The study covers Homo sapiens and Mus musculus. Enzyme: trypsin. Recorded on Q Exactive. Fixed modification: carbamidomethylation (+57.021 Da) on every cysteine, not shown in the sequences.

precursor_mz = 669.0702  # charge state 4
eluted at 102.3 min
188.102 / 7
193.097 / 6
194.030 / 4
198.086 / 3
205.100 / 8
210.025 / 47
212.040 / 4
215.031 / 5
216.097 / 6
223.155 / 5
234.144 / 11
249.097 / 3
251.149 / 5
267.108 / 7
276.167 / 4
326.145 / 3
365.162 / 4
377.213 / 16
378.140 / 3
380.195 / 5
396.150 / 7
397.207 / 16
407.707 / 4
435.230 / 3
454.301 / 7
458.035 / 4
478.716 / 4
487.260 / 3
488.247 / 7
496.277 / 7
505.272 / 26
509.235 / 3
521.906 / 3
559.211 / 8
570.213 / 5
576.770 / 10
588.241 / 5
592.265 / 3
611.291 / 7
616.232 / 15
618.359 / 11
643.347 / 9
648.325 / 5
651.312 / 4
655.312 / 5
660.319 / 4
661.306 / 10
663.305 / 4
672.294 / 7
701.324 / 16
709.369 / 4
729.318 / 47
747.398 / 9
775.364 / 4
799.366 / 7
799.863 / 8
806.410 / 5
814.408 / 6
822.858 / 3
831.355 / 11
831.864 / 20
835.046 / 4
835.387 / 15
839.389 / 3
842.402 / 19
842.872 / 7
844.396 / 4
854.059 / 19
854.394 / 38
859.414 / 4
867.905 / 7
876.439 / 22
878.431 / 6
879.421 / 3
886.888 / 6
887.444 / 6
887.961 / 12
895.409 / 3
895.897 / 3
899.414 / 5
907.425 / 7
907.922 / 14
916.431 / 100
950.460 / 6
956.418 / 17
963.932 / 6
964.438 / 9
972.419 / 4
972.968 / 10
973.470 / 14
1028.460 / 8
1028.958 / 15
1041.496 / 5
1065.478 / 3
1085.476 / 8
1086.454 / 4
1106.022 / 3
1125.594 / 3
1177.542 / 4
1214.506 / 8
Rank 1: LGYEEHIPGQTRDWN[+0.9840]EELQTTR 0.90
Modifications: deamidation on N15
Chemical formula: C115H173N33O41
Calculated mass: 2672.2467 Da
Explained intensity: 56%
Bond coverage: 16 of 21
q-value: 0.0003
Measured neutral mass: 2672.252 Da
Assigned peaks:
  223.155 int(HI-CO)
  249.097 int(EH-H2O)
  251.149 int(HI)
  267.108 int(EH)
  276.167 y2
  365.162 b6++
  377.213 y3
  378.140 int(EEH-H2O)
  380.195 int(EHI)
  396.150 int(EEH)
  487.260 y4-H2O
  488.247 y4-NH3
  505.272 y4
  509.235 int(EEHI)
  559.211 int(YEEH)
  592.265 b5
  611.291 y15+++
  618.359 y5
  655.312 int(PGQTRD)
  701.324 a6
  729.318 b6
  747.398 y6
  775.364 y12++
  814.408 a7
  835.046 y20+++
  839.389 y13++
  842.402 b7
  854.059 y21+++
  854.394 y21+++ iso1
  859.414 y7-NH3
  867.905 y14++
  876.439 y7
  899.414 b15++
  907.425 y15-H2O++
  907.922 y15-NH3++
  916.431 y15++
  963.932 b16++
  964.438 b16++ iso1
  972.968 y16++
  973.470 y16++ iso1
  1028.460 b17++
  1028.958 b17++ iso1
  1041.496 y17++
  1106.022 y18++
  1177.542 y9